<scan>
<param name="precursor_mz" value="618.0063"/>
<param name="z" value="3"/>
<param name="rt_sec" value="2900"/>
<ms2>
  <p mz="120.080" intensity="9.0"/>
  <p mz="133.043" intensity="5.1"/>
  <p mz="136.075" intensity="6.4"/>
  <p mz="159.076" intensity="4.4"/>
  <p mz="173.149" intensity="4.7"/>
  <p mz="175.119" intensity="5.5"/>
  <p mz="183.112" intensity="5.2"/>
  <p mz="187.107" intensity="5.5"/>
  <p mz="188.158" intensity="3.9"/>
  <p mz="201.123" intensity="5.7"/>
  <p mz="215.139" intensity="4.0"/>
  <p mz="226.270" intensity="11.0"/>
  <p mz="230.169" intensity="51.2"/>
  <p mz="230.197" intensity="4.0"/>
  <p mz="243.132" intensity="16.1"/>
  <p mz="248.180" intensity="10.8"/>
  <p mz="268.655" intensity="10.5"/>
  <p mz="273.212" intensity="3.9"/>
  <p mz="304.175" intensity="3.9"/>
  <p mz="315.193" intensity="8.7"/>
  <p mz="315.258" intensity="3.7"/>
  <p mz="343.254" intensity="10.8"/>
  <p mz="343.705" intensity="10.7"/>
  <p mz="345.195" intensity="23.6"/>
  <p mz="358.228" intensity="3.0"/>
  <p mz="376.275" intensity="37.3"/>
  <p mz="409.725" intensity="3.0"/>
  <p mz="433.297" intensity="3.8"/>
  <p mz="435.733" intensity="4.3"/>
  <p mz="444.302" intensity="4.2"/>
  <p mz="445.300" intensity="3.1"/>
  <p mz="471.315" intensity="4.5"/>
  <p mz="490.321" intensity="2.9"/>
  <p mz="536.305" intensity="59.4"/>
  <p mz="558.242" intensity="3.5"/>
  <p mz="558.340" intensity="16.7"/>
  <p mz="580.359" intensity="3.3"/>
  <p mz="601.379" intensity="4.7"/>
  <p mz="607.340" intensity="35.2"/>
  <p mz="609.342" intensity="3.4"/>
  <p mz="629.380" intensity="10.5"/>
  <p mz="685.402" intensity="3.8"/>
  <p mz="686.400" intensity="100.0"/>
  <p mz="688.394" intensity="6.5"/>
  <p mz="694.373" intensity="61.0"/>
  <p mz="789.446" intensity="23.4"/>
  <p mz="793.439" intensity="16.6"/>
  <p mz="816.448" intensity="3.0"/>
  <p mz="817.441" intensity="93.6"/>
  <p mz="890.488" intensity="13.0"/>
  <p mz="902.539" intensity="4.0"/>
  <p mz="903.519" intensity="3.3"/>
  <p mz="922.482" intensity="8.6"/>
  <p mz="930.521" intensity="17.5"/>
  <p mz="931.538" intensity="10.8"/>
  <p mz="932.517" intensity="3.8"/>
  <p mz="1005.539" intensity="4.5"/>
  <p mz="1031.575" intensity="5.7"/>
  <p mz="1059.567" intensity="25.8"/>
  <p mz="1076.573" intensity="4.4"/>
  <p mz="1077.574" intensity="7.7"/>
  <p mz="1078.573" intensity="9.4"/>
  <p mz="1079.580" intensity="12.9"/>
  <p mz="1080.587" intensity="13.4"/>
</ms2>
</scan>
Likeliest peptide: [TMT6plex]-LTNAGMLEVSAC[Carbamidomethyl]K[TMT6plex]
ID confidence: 99%
Molecular formula: C73[13C]8H140N18[15N]2O24S2
Mass error: -1.6 ppm
Intensity explained: 71%
Source protein: AMSH-like protease (STAMBPL1, Q96FJ0)
Protein positions: 391-403
Organism: Homo sapiens
Residues the ladder does not order: none
Peak assignments: imm(C(cam)) at 133.043; internal SA at 159.076; internal VS at 187.107; internal LE-CO at 215.139; whole tag at 230.169; internal LE at 243.132; y2++ at 268.655; y3++ at 304.175; a1 at 315.258; b1 at 343.254; y1 at 376.275; b2 at 444.302; y2 at 536.305; b3 at 558.340; y3 at 607.340; b4 at 629.380; b5 at 686.400; y4 at 694.373; a6 at 789.446; y5 at 793.439; b6 at 817.441; y6 at 922.482; b7 at 930.521; a8 at 1031.575; b8 at 1059.567

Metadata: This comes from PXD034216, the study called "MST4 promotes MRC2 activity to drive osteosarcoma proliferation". Taxonomy: Homo sapiens. Sample conditions: strain: SaOS-2; material: osteosarcoma cells; tmt mix: MST4 overexpression and empty vector control, three replicates each. The proteins underwent trypsin digestion. The fragmentation method was HCD, and the measurements were made on Orbitrap Fusion.